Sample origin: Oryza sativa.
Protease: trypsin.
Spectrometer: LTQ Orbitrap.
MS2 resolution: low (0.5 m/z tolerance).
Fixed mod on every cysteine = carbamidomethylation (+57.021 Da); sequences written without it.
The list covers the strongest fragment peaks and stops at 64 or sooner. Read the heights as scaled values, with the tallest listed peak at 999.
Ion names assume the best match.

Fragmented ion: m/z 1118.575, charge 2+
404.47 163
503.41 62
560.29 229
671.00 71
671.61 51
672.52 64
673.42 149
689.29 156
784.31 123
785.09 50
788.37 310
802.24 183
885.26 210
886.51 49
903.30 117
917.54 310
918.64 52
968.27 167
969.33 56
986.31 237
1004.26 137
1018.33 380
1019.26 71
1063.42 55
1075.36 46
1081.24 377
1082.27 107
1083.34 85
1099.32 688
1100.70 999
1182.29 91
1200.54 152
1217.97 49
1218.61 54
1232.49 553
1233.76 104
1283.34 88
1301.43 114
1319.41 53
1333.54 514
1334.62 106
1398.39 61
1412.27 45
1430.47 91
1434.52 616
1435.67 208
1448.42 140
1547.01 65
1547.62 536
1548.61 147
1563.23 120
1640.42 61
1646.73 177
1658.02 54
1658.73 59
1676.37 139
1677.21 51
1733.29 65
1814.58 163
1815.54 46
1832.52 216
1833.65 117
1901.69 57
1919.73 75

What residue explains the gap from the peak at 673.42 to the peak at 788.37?
Gap: 114.95 | Match: aspartate (D) | Residue mass: 115.03

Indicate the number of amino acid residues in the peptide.
Residue count: 22.

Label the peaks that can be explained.
y7: 673.42
y8: 788.37
y9: 917.54
y10: 1018.33
y12: 1232.49
y13: 1333.54
y14: 1434.52
y15: 1547.62
y16: 1646.73
b7: 689.29
b8: 802.24
b9: 903.30
b10: 1004.26
b12: 1218.61
b13: 1319.41
b14: 1448.42
b18: 1832.52
b19: 1919.73
b7-H2O: 671.00
b8-H2O: 784.31
b9-H2O: 885.26
b10-H2O: 986.31
b11-H2O: 1099.32
b12-H2O: 1200.54
b13-H2O: 1301.43
b14-H2O: 1430.47
b16-H2O: 1658.73
b18-H2O: 1814.58
b19-H2O: 1901.69
y6 or y11(2+): 560.29
y9+i: 918.64
y10+i: 1019.26
y13+i: 1334.62
y14+i: 1435.67
y15+i: 1548.61
b18-H2O+i: 1815.54
b18+i: 1833.65

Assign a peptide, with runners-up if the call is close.
1. ATSDSQVLTTITTEDLGVSGLK, confident

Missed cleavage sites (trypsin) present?
No missed sites.